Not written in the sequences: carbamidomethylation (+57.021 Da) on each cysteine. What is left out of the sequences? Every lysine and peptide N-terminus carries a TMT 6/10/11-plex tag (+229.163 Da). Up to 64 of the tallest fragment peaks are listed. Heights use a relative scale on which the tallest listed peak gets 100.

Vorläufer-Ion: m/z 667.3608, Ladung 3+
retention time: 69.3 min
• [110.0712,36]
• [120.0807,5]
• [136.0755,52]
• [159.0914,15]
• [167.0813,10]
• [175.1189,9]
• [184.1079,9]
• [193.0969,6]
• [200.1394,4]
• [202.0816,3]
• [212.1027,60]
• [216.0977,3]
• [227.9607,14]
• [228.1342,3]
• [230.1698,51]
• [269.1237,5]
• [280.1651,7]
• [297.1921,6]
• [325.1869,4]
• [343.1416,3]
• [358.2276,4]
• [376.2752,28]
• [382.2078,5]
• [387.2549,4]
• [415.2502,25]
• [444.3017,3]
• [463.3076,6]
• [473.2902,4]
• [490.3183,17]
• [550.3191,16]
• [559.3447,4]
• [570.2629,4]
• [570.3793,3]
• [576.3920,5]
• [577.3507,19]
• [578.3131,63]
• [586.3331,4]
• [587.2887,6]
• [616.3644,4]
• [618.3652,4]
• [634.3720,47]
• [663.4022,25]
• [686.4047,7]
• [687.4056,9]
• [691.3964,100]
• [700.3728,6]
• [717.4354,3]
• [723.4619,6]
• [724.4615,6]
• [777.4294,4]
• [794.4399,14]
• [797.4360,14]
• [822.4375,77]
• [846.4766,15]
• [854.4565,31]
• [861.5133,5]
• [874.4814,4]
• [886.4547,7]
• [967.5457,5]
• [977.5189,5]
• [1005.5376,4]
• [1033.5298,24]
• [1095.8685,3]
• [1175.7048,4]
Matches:
1. GQYLMPNIGYGSNK	99%
Modifications: only the fixed ones; Formula: C84[13C]8H144N20[15N]2O25S; Error: +0.1 ppm; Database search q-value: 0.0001; Observed mass: 1999.061 Da
Labelled peaks:
y1 +K 376.2752
y2 +N 490.3183
y3 +S 577.3507
y4 +G 634.3720
y5 +Y 797.4360
y6 +G 854.4565
y7 +I 967.5457
b2 +GQ 415.2502
b3 +Y 578.3131
b4 +L 691.3964
b5 +M 822.4375
b7 +PN 1033.5298
y2-NH3 473.2902
y3-H2O 559.3447
y4-H2O 616.3644
a2 387.2549
a3 550.3191
a4 663.4022
a5 794.4399
a7 1005.5376
internal-PN-CO 184.1079
internal-NI-CO 200.1394
internal-SN 202.0816
internal-PN 212.1027
internal-NI 228.1342
internal-PNI 325.1869
internal-MPN 343.1416
internal-PNIG 382.2078
immonium Y 136.0755
tag ion 230.1698

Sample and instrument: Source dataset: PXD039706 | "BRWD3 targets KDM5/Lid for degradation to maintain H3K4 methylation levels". Material from Drosophila melanogaster was analysed. Sample conditions: material: embryos; time: 18-24 h after egg laying; extract: anti-HA immunoprecipitation; mixed conditions: BRWD3-HA IP and Oregon-R control IP, 3 replicates each. Proteolytic enzyme: trypsin. Instrument and fragmentation method: Orbitrap Fusion, HCD.